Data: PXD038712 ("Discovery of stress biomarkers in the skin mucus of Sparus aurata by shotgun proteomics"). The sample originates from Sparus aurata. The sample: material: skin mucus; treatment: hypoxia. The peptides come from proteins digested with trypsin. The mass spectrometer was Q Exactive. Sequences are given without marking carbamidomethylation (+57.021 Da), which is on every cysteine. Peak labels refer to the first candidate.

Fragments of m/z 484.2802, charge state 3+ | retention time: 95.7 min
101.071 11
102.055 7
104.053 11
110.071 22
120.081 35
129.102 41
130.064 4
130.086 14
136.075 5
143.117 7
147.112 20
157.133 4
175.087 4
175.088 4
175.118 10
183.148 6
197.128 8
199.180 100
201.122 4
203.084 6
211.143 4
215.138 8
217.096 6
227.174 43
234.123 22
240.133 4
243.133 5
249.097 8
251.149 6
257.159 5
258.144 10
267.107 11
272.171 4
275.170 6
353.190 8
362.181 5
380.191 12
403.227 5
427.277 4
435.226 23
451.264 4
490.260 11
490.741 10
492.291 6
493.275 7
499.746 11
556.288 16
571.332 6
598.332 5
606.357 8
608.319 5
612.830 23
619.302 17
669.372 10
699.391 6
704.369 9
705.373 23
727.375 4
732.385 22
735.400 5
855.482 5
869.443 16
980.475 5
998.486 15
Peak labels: immonium Q 101.071 | immonium E 102.055 | immonium H 110.071 | y(1)-H2O 129.102 | y(1)-NH3 130.086 | y(1) 147.112 | a(2) 199.180 | int IE-CO 215.138 | b(2) 227.174 | int IE 243.133 | int EH-H2O 249.097 | int HL 251.149 | y(2)-H2O 257.159 | y(2)-NH3 258.144 | int EH 267.107 | y(2) 275.170 | int IEH-H2O 362.181 | int IEH 380.191 | y(3) 403.227 | y(7)++ 435.226 | y(4) 490.260 | y(8)-H2O++ 490.741 | int LIEH 493.275 | y(8)++ 499.746 | y(9)++ 556.288 | y(10)++ 612.830 | y(5) 619.302 | y(11)++ 669.372 | y(6) 732.385 | y(7) 869.443 | y(8)-H2O 980.475 | y(8) 998.486
Candidates, best first:
1. ILLIEHLESQQK (secure)
Formula: C65H111N17O20
Precursor mass error: -0.2 ppm
Cleavages seen: 11 of 11
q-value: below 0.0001
Protein match: Mixed lineage kinase domain like pseudokinase (MLKL, A0A671U2W2)
Location: 147-158
Organism: Sparus aurata
Stretches of unproven order: none